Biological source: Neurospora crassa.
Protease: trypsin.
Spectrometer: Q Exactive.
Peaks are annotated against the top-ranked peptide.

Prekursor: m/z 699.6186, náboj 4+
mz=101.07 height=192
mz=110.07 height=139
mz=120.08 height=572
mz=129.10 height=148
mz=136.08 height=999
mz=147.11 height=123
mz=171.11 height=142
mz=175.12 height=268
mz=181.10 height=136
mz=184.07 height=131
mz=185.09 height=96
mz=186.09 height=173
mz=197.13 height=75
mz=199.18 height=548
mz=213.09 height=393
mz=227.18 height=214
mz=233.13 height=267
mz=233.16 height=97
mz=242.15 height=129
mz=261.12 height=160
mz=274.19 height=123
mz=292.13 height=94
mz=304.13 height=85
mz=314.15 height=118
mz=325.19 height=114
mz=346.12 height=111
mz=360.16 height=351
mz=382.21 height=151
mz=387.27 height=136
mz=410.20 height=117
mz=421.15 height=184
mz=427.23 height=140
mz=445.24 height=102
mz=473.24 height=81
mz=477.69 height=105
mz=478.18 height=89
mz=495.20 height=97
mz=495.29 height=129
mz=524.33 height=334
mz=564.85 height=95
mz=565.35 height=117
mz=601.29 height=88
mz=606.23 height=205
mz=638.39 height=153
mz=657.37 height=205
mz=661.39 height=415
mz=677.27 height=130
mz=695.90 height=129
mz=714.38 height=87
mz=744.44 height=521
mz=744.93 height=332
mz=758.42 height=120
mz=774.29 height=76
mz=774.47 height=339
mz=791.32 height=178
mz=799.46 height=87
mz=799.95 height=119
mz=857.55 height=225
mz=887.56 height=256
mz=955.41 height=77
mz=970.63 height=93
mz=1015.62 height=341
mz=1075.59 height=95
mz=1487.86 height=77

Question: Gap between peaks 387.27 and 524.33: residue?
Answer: Observed difference: 137.06. Matching residue: histidine (H). Residue mass: 137.06.

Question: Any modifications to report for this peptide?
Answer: Yes, specifically carbamidomethylation on C5.

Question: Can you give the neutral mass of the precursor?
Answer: The value is 2794.445 Da, the product of (m/z − 1.00728) and 4.

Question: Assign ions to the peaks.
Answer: 175.12 [y1] | 274.19 [y2] | 387.27 [y3] | 524.33 [y4] | 661.39 [y5] | 774.47 [y6] | 887.56 [y7] | 1015.62 [y8] | 564.85 [y9++] | 638.39 [y10++] | 695.90 [y11++] | 1487.86 [y12] | 227.18 [b2] | 799.46 [y13-H2O++] | 799.95 [y13-NH3++] | 199.18 [a2] | 185.09 [internal-PD-CO] | 186.09 [internal-GQ] | 213.09 [internal-PD] | 233.13 [internal-PY-CO] | 242.15 [internal-IQ] | 261.12 [internal-PY] | 292.13 [internal-YQ] | 314.15 [internal-QAN] | 346.12 [internal-C[Carbamidomethyl]GQ] | 360.16 [internal-PDF] | 421.15 [internal-PYC[Carbamidomethyl]] | 473.24 [internal-PDFI] | 601.29 [internal-PDFIQ] | 606.23 [internal-PYC[Carbamidomethyl]GQ] | 677.27 [internal-PYC[Carbamidomethyl]GQA] | 714.38 [internal-PDFIQL] | 101.07 [Imm-Q] | 110.07 [Imm-H] | 120.08 [Imm-F] | 136.08 [Imm-Y]

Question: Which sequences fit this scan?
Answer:
  ILPYC[Carbamidomethyl]GQANYQPDFIQLLHHIVR (prob. 99%)

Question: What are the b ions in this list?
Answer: b2.

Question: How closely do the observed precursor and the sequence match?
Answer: The theoretical value, m/z 699.6167, yields a relative error of +2.7 ppm.

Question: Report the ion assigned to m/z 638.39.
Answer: The m/z 638.39 peak is y10++, meaning the last 10 residues (FIQLLHHIVR), charge 2+.